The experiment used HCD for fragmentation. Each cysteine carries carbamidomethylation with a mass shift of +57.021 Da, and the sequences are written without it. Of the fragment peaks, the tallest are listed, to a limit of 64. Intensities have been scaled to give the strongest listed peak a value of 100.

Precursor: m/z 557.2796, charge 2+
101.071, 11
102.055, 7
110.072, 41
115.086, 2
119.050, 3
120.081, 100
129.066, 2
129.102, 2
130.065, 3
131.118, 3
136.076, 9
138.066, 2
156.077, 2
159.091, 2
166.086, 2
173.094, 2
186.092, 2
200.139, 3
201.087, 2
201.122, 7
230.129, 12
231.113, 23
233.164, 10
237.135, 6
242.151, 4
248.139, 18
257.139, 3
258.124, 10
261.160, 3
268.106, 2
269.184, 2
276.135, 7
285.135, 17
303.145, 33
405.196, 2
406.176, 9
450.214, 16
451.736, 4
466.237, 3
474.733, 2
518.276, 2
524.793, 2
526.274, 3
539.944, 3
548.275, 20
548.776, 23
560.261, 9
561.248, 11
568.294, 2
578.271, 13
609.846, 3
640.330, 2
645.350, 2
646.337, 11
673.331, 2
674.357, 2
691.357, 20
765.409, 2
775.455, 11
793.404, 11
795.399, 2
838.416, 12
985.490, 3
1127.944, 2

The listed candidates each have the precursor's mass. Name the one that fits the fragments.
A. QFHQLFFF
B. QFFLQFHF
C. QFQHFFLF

B (QFFLQFHF). Matching b and y ions: 5 for A, 9 for B and 5 for C.

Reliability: high
Annotated peaks: F immonium = 120.08, H immonium = 110.07, y2+ = 303.15, parent-NH3++ = 548.78, parent-H2O++ = 548.28, y5+ = 691.36, a2+ = 248.14, y2-H2O+ = 285.14, y3+ = 450.21, y4+ = 578.27, y6+ = 838.42, y4-NH3+ = 561.25, a1+ = 101.07, b5-H2O+ = 646.34, b6-H2O+ = 793.40, FL-CO internal = 233.16, b2-H2O+ = 258.12, b3-NH3+ = 406.18, y4-H2O+ = 560.26, b2+ = 276.14, LQ internal = 242.15, LQFH internal = 526.27, FL internal = 261.16, y7+ = 985.49, b7++ = 474.73, b4-H2O+ = 518.28, y1+ = 166.09, b3-H2O+ = 405.20